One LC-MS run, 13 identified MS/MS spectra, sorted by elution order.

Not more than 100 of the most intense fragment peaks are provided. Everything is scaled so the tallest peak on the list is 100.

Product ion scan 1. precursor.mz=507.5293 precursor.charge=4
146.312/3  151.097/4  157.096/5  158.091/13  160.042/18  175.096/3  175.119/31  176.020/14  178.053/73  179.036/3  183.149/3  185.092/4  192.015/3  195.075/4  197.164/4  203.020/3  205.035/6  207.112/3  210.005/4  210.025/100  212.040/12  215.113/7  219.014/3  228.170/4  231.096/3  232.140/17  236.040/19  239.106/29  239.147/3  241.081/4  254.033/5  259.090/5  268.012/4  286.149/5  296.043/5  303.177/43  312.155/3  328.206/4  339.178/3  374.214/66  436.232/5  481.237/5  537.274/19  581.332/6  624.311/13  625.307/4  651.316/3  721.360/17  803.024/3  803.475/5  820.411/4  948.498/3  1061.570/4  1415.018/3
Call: EEVKLETHIKVPSYAAGR
Confidence: good
Marked peaks:
175.119 → y1
232.140 → y2
303.177 → y3
374.214 → y4
537.274 → y5
624.311 → y6
721.360 → y7
259.090 → b2
158.091 → y1-17
215.113 → y2-17
286.149 → y3-17
241.081 → b2-18
581.332 → b5-18
1061.570 → b9-18
231.096 → a2
481.237 → int. LETH

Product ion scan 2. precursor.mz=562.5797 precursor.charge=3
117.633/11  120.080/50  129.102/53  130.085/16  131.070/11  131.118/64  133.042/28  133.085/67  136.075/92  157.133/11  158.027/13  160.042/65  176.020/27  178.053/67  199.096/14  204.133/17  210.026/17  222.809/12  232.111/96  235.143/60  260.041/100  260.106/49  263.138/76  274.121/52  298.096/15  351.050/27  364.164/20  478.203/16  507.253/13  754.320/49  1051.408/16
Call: IC[Carbamidomethyl]VYVC[Carbamidomethyl]HFENC[Carbamidomethyl]GK
Confidence: firm
Marked peaks:
204.133 → y2
364.164 → y3
478.203 → y4
754.320 → y6
1051.408 → y8
274.121 → b2
129.102 → y1-18
130.085 → y1-17
120.080 → Imm-F
133.042 → Imm-C(cam)
136.075 → Imm-Y

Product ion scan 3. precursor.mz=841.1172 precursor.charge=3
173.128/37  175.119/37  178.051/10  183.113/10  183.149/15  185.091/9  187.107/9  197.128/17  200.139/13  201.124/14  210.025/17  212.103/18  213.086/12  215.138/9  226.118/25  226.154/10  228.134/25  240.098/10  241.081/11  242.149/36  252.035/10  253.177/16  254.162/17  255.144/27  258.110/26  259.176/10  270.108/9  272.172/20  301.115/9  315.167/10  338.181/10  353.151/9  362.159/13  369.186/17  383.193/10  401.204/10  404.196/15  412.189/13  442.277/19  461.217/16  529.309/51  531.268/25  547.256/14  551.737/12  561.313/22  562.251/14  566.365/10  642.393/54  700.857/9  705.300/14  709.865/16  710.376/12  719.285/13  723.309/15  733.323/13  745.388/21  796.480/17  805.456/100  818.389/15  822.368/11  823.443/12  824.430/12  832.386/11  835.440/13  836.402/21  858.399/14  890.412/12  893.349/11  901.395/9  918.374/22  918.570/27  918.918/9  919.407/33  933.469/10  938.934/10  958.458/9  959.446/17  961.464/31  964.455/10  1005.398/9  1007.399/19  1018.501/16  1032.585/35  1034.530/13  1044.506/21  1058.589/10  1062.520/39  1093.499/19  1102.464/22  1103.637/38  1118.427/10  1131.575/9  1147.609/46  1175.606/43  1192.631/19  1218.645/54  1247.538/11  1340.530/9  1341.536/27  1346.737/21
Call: VSFARPSSETIKDANLYISGLPR
Confidence: firm
Marked peaks:
175.119 → y1
272.172 → y2
442.277 → y4
529.309 → y5
642.393 → y6
805.456 → y7
1032.585 → y9
1218.645 → y11
1346.737 → y12
187.107 → b2
561.313 → b5
961.464 → b9
1062.520 → b10
1175.606 → b11
709.865 → b13(2+)
254.162 → y2-18
255.144 → y2-17
1044.506 → b10-18
700.857 → b13-18(2+)
1034.530 → a10
1147.609 → a11
835.440 → parent-17(3+)
301.115 → int. DAN
315.167 → int. KDA

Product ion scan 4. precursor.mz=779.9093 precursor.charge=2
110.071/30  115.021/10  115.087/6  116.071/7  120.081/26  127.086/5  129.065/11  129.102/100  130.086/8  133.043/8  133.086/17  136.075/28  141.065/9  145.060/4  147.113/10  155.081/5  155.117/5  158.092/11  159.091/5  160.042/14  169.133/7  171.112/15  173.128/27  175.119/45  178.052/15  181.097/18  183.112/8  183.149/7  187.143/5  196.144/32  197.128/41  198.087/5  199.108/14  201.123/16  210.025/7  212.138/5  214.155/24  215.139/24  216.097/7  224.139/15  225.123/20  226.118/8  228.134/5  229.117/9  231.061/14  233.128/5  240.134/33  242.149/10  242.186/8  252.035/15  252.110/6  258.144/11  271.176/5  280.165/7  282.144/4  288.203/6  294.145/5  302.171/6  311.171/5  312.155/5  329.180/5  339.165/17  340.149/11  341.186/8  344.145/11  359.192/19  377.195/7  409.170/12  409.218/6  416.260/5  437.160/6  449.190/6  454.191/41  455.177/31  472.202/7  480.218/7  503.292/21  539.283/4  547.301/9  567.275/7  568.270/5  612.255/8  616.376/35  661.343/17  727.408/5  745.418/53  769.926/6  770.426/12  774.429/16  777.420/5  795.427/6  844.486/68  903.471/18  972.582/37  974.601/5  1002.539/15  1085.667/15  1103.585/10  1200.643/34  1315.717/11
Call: GSITPTVELNGLAMR
Confidence: good
Marked peaks:
175.119 → y1
377.195 → y3
547.301 → y5
661.343 → y6
774.429 → y7
903.471 → y8
1002.539 → y9
1103.585 → y10
1200.643 → y11
145.060 → b2
258.144 → b3
359.192 → b4
158.092 → y1-17
240.134 → b3-18
539.283 → b6-18
Probably mixed in: QLDDLKVELSQLR/2 at m/z 778.93, with b2 242.149, y2 288.203, y3 416.260, b4 472.202, y4 503.292, y5 616.376, y6 745.418, y7 844.486, y8 972.582, y9 1085.667, y11 1315.717

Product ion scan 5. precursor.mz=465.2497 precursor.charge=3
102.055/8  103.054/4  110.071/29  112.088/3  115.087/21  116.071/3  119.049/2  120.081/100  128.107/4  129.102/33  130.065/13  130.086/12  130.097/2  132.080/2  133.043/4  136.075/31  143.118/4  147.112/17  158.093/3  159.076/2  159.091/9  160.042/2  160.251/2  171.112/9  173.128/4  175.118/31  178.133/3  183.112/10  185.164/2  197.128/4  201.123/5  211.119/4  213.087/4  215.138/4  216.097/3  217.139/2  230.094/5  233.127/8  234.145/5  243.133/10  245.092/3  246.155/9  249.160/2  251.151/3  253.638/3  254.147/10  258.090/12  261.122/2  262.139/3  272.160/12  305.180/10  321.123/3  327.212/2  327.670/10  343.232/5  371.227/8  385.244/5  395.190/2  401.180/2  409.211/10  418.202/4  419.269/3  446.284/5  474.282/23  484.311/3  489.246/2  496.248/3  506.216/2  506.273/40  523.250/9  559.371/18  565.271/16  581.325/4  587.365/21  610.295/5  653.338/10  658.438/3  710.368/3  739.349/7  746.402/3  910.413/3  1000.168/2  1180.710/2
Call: VTAVIPC[Carbamidomethyl]FPYAR
Confidence: firm
Marked peaks:
175.118 → y1
246.155 → y2
409.211 → y3
506.273 → y4
253.638 → y4(2+)
653.338 → y5
910.413 → y7
201.123 → b2
272.160 → b3
371.227 → b4
484.311 → b5
158.093 → y1-17
489.246 → y4-17
183.112 → b2-18
254.147 → b3-18
173.128 → a2
343.232 → a4
143.118 → int. AV-28
171.112 → int. AV
230.094 → int. PC[Carbamidomethyl]-28
233.127 → int. PY-28
258.090 → int. PC[Carbamidomethyl]
261.122 → int. PY
385.244 → int. TAVI
112.088 → Imm-R-17
120.081 → Imm-F
133.043 → Imm-C(cam)
136.075 → Imm-Y

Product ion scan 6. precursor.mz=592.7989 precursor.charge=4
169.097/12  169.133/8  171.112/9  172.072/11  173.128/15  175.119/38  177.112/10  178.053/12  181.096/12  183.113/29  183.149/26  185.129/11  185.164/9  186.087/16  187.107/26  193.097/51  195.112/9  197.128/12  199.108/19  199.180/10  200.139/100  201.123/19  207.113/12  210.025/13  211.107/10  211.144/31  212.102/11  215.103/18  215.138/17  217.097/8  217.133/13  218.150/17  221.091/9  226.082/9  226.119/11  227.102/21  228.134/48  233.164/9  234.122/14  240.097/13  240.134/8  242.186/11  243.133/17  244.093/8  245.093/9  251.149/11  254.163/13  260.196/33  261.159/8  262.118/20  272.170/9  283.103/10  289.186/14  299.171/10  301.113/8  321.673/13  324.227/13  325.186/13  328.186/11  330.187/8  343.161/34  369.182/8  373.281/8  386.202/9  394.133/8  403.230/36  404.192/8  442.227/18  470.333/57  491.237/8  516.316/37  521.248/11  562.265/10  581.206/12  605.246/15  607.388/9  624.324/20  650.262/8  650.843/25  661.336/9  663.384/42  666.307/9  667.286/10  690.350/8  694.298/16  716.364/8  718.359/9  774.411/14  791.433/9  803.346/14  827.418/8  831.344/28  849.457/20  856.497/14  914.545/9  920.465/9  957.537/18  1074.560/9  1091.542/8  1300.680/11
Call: GYNFDALGVMPEC[Carbamidomethyl]GHLHPLLK
Confidence: good
Marked peaks:
260.196 → y2
373.281 → y3
470.333 → y4
607.388 → y5
1300.680 → y11
650.843 → y11(2+)
716.364 → y12(2+)
221.091 → b2
242.186 → y2-18
650.262 → b6-18
193.097 → a2

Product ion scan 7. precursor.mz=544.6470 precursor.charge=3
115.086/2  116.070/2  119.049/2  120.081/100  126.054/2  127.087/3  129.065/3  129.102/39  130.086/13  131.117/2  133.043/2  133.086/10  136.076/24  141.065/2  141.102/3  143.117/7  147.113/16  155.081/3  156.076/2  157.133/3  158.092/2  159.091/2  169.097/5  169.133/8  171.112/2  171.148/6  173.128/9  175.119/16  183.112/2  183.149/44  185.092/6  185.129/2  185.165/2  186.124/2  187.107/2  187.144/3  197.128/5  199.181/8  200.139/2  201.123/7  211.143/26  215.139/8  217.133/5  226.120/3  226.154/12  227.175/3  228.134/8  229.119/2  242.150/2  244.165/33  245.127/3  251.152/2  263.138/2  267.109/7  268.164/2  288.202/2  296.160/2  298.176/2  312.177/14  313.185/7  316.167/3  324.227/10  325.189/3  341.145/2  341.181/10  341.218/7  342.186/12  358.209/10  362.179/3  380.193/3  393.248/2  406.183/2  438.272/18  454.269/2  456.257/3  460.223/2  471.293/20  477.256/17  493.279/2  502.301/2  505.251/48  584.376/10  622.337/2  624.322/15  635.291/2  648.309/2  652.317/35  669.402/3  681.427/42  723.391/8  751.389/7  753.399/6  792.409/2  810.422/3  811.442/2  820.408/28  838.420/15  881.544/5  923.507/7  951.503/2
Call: RANYFVSLPILNPK
Confidence: firm
Marked peaks:
147.113 → y1
244.165 → y2
358.209 → y3
471.293 → y4
584.376 → y5
681.427 → y6
341.218 → y6(2+)
881.544 → y8
342.186 → b3
505.251 → b4
652.317 → b5
751.389 → b6
838.420 → b7
951.503 → b8
129.102 → y1-18
130.086 → y1-17
226.154 → y2-18
341.181 → y3-17
454.269 → y4-17
635.291 → b5-17
820.408 → b7-18
477.256 → a4
624.322 → a5
723.391 → a6
810.422 → a7
923.507 → a8
169.097 → int. VS-18
173.128 → int. SL-28
183.112 → int. SL-18
183.149 → int. LP-28
187.107 → int. VS
199.181 → int. IL-28
200.139 → int. LN-28
201.123 → int. SL
211.143 → int. LP
227.175 → int. IL
228.134 → int. LN
298.176 → int. SLP
324.227 → int. LPI
325.189 → int. LNP
438.272 → int. PILN
120.081 → Imm-F
136.076 → Imm-Y

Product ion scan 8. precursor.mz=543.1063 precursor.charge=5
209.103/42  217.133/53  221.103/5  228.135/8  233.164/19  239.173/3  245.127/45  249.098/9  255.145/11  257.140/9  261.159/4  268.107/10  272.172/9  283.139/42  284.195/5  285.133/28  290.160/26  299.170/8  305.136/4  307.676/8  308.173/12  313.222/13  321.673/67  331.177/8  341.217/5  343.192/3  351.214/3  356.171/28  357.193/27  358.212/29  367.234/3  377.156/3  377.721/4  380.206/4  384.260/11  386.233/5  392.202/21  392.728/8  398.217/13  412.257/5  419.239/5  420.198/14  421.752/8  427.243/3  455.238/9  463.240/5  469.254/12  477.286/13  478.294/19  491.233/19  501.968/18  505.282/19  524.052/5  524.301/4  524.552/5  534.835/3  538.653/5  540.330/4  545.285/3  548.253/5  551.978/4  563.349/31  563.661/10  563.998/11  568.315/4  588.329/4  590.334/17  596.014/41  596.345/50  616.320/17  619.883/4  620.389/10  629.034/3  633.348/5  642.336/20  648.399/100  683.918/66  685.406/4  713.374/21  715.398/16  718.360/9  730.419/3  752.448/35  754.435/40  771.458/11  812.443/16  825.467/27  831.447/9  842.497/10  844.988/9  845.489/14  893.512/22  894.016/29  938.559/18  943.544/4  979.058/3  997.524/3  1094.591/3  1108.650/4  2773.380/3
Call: GGPFLFHAVPGQHAGLGIIAPVRFPR
Confidence: firm
Marked peaks:
272.172 → y2
419.239 → y3
771.458 → y6
386.233 → y6(2+)
842.497 → y7
421.752 → y7(2+)
478.294 → y8(2+)
534.835 → y9(2+)
563.349 → y10(2+)
619.883 → y11(2+)
648.399 → y12(2+)
683.918 → y13(2+)
752.448 → y14(2+)
501.968 → y14(3+)
844.988 → y16(2+)
563.661 → y16(3+)
893.512 → y17(2+)
596.014 → y17(3+)
629.034 → y18(3+)
255.145 → y2-17
754.435 → y6-17
377.721 → y6-17(2+)
825.467 → y7-17
938.559 → y8-17
1108.650 → y10-17
228.135 → int. GLG
283.139 → int. PGQ
284.195 → int. LGI
299.170 → int. AGLG
308.173 → int. HAV
341.217 → int. GLGI
356.171 → int. FHA
358.212 → int. PFL
398.217 → int. LFH
420.198 → int. PGQH
455.238 → int. FHAV
469.254 → int. LFHA
491.233 → int. PGQHA
505.282 → int. PFLF
545.285 → int. FLFH
548.253 → int. PGQHAG
642.336 → int. PFLFH
713.374 → int. PFLFHA
563.998 → y16(3+) 13C
596.345 → y17(3+) 13C
845.489 → y16(2+) 13C
894.016 → y17(2+) 13C

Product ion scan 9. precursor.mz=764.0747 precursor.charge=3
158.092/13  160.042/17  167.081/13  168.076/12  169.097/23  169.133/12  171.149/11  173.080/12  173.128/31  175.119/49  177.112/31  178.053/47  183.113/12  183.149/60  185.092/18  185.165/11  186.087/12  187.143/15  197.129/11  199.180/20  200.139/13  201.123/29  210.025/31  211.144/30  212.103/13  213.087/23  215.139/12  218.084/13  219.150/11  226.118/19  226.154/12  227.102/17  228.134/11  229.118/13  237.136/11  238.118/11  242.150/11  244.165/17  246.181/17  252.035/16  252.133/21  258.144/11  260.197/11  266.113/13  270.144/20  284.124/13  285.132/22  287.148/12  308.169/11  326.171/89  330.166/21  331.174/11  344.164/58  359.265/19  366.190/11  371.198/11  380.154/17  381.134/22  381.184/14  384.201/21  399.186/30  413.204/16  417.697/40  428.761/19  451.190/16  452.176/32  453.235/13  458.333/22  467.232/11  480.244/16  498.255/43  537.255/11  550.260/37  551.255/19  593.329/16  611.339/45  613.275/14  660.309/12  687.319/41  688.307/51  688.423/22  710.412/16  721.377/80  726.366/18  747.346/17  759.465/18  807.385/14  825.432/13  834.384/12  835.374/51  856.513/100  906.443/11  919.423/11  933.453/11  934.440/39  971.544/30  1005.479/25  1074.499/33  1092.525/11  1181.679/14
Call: QGPDAVHFVASPLDPATEVLVK
Confidence: good
Marked peaks:
246.181 → y2
359.265 → y3
458.333 → y4
688.423 → y6
759.465 → y7
856.513 → y8
428.761 → y8(2+)
971.544 → y9
1181.679 → y11
186.087 → b2
168.076 → b2-18
266.113 → b3-17
380.154 → b4-18
451.190 → b5-18
452.176 → b5-17
550.260 → b6-18
687.319 → b7-18
688.307 → b7-17
344.164 → b7-18(2+)
834.384 → b8-18
835.374 → b8-17
417.697 → b8-18(2+)
933.453 → b9-18
934.440 → b9-17
467.232 → b9-18(2+)
1005.479 → b10-17
158.092 → a2
252.133 → int. PAT-18
258.144 → int. VAS
270.144 → int. PAT
284.124 → int. PDA
308.169 → int. AVH
326.171 → int. PLD
330.166 → int. TEV
384.201 → int. VHF
399.186 → int. PATE
413.204 → int. SPLD
498.255 → int. PATEV
611.339 → int. PATEVL

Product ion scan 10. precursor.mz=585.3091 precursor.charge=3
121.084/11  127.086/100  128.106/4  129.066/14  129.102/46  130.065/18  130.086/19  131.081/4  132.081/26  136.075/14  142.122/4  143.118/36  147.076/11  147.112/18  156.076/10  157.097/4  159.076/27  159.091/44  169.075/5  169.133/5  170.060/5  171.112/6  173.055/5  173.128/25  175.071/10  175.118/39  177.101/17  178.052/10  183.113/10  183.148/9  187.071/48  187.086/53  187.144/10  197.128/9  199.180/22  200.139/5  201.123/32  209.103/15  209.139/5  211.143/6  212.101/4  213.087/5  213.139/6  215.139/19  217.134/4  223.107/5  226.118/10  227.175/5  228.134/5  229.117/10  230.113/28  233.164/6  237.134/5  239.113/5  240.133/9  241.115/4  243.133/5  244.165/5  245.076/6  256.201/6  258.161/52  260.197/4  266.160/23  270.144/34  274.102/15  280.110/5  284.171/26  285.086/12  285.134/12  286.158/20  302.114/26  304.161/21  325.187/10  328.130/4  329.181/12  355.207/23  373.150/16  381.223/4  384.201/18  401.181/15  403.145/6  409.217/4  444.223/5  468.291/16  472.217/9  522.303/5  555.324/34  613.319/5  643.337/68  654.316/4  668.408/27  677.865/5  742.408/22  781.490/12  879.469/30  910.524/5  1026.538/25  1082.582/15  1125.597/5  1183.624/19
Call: VWDAVTGDELLSLAHK
Confidence: firm
Marked peaks:
147.112 → y1
284.171 → y2
355.207 → y3
468.291 → y4
555.324 → y5
668.408 → y6
781.490 → y7
910.524 → y8
1082.582 → y10
1183.624 → y11
286.158 → b2
401.181 → b3
472.217 → b4
129.102 → y1-18
130.086 → y1-17
266.160 → y2-18
654.316 → b6-18
258.161 → a2
444.223 → a4
274.102 → int. TGD
329.181 → int. AVTG
373.150 → int. WDA
403.145 → int. TGDE
409.217 → int. SLAH
159.091 → Imm-W

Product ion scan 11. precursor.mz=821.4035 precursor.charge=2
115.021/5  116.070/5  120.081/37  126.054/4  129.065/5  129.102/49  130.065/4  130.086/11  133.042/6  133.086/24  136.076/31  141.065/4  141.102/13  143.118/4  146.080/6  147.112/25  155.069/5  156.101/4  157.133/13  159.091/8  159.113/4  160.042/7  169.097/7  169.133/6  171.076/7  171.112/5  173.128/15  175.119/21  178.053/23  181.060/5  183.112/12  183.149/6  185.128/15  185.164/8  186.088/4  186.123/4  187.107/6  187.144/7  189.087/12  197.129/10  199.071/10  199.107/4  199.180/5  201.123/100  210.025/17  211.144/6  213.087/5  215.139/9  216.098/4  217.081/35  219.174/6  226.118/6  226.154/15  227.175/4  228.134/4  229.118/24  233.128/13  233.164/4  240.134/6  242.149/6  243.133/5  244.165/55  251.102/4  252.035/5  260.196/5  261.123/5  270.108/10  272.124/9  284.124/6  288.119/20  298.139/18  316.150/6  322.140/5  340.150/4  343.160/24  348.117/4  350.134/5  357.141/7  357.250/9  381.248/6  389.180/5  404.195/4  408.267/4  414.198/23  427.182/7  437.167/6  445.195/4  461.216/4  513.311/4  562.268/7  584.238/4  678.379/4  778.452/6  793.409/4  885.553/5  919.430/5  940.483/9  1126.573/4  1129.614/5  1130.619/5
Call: DISEASVFDSYALPK
Confidence: firm
Marked peaks:
147.112 → y1
244.165 → y2
357.250 → y3
678.379 → y6
793.409 → y7
940.483 → y8
1126.573 → y10
229.118 → b2
316.150 → b3
445.195 → b4
129.102 → y1-18
130.086 → y1-17
226.154 → y2-18
298.139 → b3-18
427.182 → b4-18
201.123 → a2
270.108 → int. SEA-18
288.119 → int. SEA
322.140 → int. SYA
350.134 → int. FDS
437.167 → int. DSYA
120.081 → Imm-F
136.076 → Imm-Y

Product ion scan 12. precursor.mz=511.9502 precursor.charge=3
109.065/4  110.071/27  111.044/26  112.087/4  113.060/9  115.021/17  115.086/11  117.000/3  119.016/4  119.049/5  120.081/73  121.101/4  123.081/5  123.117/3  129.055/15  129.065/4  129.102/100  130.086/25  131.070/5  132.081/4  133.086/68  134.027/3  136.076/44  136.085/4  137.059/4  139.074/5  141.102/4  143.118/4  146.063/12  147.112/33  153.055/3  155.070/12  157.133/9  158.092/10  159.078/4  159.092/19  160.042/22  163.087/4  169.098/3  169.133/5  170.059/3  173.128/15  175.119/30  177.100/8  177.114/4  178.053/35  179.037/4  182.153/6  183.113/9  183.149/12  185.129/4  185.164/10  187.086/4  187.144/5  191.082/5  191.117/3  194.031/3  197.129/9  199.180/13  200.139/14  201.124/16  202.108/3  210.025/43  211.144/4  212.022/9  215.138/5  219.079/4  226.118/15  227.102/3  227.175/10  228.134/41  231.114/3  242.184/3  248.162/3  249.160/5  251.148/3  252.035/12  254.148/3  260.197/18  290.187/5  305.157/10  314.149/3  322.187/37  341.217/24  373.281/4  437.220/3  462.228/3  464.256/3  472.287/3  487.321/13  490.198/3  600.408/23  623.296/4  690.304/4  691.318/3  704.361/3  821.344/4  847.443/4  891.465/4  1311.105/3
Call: MSLKDDMILNIIK
Confidence: good
Marked peaks:
147.112 → y1
260.197 → y2
373.281 → y3
187.144 → y3(2+)
487.321 → y4
600.408 → y5
219.079 → b2
690.304 → b6
821.344 → b7
129.102 → y1-18
130.086 → y1-17
242.184 → y2-18
314.149 → b3-18
191.082 → a2

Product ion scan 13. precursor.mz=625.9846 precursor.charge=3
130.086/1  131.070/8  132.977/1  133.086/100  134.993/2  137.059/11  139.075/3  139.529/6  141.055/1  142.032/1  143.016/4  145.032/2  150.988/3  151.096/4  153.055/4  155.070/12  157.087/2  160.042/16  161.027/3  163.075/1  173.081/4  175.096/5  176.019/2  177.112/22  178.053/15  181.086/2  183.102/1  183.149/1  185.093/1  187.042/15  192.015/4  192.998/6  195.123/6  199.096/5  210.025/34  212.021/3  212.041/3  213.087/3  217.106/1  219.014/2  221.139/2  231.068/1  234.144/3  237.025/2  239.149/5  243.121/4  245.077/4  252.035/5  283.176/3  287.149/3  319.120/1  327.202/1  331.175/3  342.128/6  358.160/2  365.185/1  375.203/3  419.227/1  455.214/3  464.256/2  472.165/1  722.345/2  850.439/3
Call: IPDEIIDMVKEEVMSK
Confidence: good
Marked peaks:
234.144 → y2
365.185 → y3
464.256 → y4
722.345 → y6
850.439 → y7
455.214 → b4
130.086 → y1-17
183.149 → a2

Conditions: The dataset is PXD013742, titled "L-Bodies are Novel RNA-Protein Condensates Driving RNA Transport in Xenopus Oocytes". The biological material was derived from Xenopus laevis. The study isolates L-bodies, RNA-protein condensates involved in RNA localization in Xenopus oocytes, and characterizes their proteome. Cross-linked stage II oocyte lysate was separated by size-exclusion chromatography, and void-volume fraction pools were immunoprecipitated with antibodies against an hnRNP protein or Staufen, or with control IgG, for LC-MS/MS. Experimental condition: material: oocyte lysate, cross-linked, size-exclusion void-volume fractions; time: stage II oocyte. The protease used was trypsin. Acquisition instrument: Q Exactive.